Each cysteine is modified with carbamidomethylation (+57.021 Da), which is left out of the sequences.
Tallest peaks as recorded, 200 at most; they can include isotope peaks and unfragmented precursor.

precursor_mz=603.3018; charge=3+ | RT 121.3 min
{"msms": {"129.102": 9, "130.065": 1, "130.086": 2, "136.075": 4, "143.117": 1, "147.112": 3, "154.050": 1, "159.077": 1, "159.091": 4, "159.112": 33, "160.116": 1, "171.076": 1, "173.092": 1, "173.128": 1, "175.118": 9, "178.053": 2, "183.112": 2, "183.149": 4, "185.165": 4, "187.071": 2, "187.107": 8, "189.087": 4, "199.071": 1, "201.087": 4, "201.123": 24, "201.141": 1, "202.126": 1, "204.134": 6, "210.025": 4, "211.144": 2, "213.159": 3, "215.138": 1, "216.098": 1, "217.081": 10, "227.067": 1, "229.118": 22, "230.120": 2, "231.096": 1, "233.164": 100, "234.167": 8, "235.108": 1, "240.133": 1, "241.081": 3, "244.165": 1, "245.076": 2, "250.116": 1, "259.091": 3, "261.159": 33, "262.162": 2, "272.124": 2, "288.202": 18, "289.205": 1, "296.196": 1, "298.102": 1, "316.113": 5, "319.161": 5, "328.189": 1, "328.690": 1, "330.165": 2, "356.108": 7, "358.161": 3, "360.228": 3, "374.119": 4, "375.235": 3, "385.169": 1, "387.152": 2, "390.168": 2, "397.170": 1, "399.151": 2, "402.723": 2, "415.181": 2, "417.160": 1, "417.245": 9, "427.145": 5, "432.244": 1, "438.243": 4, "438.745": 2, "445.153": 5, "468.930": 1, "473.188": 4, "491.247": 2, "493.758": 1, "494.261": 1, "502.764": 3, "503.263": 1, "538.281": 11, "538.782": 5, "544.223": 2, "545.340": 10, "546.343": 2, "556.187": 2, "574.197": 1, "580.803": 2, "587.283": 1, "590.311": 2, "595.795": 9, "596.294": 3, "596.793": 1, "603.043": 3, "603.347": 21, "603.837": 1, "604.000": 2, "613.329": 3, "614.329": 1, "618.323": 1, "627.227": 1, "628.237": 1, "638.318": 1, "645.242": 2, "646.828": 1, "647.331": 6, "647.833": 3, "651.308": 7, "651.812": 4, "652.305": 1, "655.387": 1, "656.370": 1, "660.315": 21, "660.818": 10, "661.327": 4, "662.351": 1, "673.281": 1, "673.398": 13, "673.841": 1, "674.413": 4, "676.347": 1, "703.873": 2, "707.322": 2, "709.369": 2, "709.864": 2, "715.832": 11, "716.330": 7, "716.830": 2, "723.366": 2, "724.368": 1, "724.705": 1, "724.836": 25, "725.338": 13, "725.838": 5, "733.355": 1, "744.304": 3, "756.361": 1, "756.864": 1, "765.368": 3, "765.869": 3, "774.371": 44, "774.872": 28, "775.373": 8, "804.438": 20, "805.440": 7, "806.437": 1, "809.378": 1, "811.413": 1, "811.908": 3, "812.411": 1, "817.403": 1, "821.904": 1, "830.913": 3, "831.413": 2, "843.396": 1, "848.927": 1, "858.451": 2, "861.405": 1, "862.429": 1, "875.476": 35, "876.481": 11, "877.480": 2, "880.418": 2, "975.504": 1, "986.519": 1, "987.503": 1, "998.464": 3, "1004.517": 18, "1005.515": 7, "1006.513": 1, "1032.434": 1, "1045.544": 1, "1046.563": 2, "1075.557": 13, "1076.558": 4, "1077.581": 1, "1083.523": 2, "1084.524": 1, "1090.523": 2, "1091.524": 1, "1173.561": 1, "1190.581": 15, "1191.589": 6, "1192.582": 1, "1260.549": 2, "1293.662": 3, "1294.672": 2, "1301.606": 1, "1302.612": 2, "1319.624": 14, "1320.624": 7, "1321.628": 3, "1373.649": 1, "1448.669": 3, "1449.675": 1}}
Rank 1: FIVEEDAEAMQKELR (firm, 99%)
Modified residues: none
Calculated monoisotopic mass: 1806.8822 Da
Protein: Troponin C, isoform 3 (TpnC73F, P47949)
Species: Drosophila melanogaster
Neutral mass: 1806.884 Da
Order not fixed by the main ion series: none
Assigned peaks: int DA-CO 159.077, int AE-CO 173.092, y_1 175.118, int IV-CO 185.165, int DA 187.071, int AE 201.087, int VE-CO 201.123, int VE-CO iso1 202.126, int IV 213.159, int ED-CO 217.081, int ED-H2O 227.067, int VE 229.118, int VE iso1 230.120, int EE-CO 231.096, a_2 233.164, a_2 iso1 234.167, int EE-H2O 241.081, int ED 245.076, int EE 259.091, b_2 261.159, b_2 iso1 262.162, int AEA 272.124, y_2 288.202, y_2 iso1 289.205, int EDA-H2O 298.102, int EDA 316.113, y_5-NH3²⁺ 328.690, int EED-H2O 356.108, int VEE 358.161, b_3 360.228, int EED 374.119, int DAEA 387.152, y_6²⁺ 402.723, y_3 417.245, y_7²⁺ 438.243, y_7²⁺ iso1 438.745, int EEDA 445.153, int VEED 473.188, y_8-H2O²⁺ 493.758, y_8-H2O²⁺ iso1 494.261, y_8²⁺ 502.764, y_8²⁺ iso1 503.263, y_9²⁺ 538.281, y_9²⁺ iso1 538.782, y_4 545.340, y_4 iso1 546.343, y_10-NH3²⁺ 587.283, y_10²⁺ 595.795, y_10²⁺ iso1 596.294, y_10²⁺ iso2 596.793, y_11-H2O²⁺ 651.308, y_11-H2O²⁺ iso1 651.812, y_5-H2O 655.387, y_5-NH3 656.370, y_11²⁺ 660.315, y_11²⁺ iso1 660.818, y_5 673.398, y_12-H2O²⁺ 715.832, y_12-H2O²⁺ iso1 716.330, y_12-H2O²⁺ iso2 716.830, y_12²⁺ 724.836, y_12²⁺ iso1 725.338, y_12²⁺ iso2 725.838, y_13-H2O²⁺ 765.368, y_13-H2O²⁺ iso1 765.869, y_13²⁺ 774.371, y_13²⁺ iso1 774.872, y_13²⁺ iso2 775.373, y_6 804.438, y_6 iso1 805.440, y_6 iso2 806.437, y_14-H2O²⁺ 821.904, y_14²⁺ 830.913, y_14²⁺ iso1 831.413, y_7-NH3 858.451, y_7 875.476, y_7 iso1 876.481, y_7 iso2 877.480, y_8 1004.517, y_8 iso1 1005.515, y_8 iso2 1006.513, y_9 1075.557, y_9 iso1 1076.558, y_10-NH3 1173.561, y_10 1190.581, y_10 iso1 1191.589, y_10 iso2 1192.582, y_11-H2O 1301.606, y_11 1319.624, y_11 iso1 1320.624, y_11 iso2 1321.628, b_12-H2O 1373.649, y_12 1448.669, y_12 iso1 1449.675

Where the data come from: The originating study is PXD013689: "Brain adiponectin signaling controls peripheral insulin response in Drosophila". In terms of species, the sample is from Drosophila melanogaster. Recorded for this sample: material: whole larvae lysate; extract: anti-Myc immunoprecipitation. For digestion, trypsin was used. Run on Q Exactive.